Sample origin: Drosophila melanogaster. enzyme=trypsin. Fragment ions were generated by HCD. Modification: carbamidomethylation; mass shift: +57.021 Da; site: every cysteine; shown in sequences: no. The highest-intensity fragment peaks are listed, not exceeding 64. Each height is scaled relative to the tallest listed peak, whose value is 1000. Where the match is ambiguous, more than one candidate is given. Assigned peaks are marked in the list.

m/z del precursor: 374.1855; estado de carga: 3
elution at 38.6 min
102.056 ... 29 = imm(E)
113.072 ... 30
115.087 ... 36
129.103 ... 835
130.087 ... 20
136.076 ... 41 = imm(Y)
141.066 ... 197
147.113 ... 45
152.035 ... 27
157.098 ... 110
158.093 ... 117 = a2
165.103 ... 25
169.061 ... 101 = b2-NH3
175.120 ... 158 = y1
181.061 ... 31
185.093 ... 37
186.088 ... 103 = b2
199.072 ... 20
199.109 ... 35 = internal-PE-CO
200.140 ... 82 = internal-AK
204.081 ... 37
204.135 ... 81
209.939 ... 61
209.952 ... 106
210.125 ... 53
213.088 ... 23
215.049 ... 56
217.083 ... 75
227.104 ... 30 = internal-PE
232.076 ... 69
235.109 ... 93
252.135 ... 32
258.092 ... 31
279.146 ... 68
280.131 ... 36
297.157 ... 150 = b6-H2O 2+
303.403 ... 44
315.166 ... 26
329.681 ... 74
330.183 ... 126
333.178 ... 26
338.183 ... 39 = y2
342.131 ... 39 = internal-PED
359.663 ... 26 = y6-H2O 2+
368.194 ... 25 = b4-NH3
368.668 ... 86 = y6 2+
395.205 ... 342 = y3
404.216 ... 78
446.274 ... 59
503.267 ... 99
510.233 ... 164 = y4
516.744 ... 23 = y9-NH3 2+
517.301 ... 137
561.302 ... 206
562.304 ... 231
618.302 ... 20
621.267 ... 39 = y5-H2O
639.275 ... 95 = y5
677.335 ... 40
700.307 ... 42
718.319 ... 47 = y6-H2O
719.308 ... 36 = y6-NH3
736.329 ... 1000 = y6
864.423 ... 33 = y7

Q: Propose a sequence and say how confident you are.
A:
- ANAKPEDGYR | 99%

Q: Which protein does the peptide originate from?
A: Short/branched chain specific acyl-CoA dehydrogenase, mitochondrial (CG3902, Q95U46), residues 201 to 210 (not unique: other genes encoding it, 1).

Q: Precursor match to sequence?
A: Theoretical m/z = 374.1842, thus error = +3.4 ppm.